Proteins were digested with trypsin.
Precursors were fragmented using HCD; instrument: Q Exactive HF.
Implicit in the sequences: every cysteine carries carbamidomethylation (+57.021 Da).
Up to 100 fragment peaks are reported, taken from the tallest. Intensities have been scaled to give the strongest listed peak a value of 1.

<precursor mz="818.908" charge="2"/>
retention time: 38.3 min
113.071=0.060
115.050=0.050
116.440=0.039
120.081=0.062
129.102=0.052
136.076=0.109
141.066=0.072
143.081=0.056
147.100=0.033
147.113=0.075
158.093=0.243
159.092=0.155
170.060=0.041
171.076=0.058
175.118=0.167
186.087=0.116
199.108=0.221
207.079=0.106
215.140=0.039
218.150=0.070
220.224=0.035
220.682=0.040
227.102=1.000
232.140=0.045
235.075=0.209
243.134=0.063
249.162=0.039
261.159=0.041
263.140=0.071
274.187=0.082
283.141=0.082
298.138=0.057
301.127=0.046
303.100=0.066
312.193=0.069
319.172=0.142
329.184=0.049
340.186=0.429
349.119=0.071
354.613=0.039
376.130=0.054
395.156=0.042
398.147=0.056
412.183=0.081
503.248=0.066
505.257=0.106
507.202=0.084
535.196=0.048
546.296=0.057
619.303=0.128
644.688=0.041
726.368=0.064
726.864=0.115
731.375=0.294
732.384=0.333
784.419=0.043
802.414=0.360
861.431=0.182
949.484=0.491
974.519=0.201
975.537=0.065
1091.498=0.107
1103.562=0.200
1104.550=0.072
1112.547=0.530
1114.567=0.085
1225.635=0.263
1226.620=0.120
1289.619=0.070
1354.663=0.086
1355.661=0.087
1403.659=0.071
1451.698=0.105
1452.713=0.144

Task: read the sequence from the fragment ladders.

Neutral precursor mass: 1635.801 Da, from m/z 818.908 at charge 2+.

y series, read from the C-terminus, starting from water plus a proton (19.018):
y1 175.118: +156.100 = R
y2 232.140: +57.022 = G
y3 319.172: +87.032 = S
y5 546.296: +227.124 = a gap that fits A + R, or L/I + N, or Q + V (order open)
y7 731.375: +185.079 = a gap that fits A + N, or G + Q (order open)
y8 802.414: +71.039 = A
y9 949.484: +147.070 = F
y10 1112.547: +163.063 = Y
y11 1225.635: +113.088 = L/I
y12 1354.663: +129.028 = E
Step from the final y ion to the whole peptide (MH+): 282.15 = a stretch of undetermined residues

In the b series, reading runs from the N-terminus and begins at a proton (1.007):
b2 186.087: +185.080 = a gap that fits A + N, or G + Q (order open)
b3 283.141: +97.054 = P
b4 412.183: +129.042 = E

Result: {185.080}PELYFA{185.079}{227.124}SGR, incomplete where a mass is shown. L is written for L/I.

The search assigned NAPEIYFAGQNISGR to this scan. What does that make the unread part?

NA weighs 185.080, for the gap of 185.080.
GQ weighs 185.080, for the gap of 185.079.
NI weighs 227.127, for the gap of 227.124.
Its calculated mass is 1635.801 Da, and the precursor gives 1635.801.

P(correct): 99%
Matched peaks: y10 1112.547 | y9 949.484 | int PEI 340.186 | y8 802.414 | y7 731.375 | y11 1225.635 | a2 158.093 | y1 175.118 | y3 319.172 | b2 186.087 | Y immonium 136.076 | y12 iso1 1355.661 | y12 1354.663 | b3 283.141 | b4 412.183 | int PEIY 503.248 | y13^2+ 726.368 | F immonium 120.081 | y5 546.296 | int APE 298.138 | y2 232.140 | b4-NH3 395.156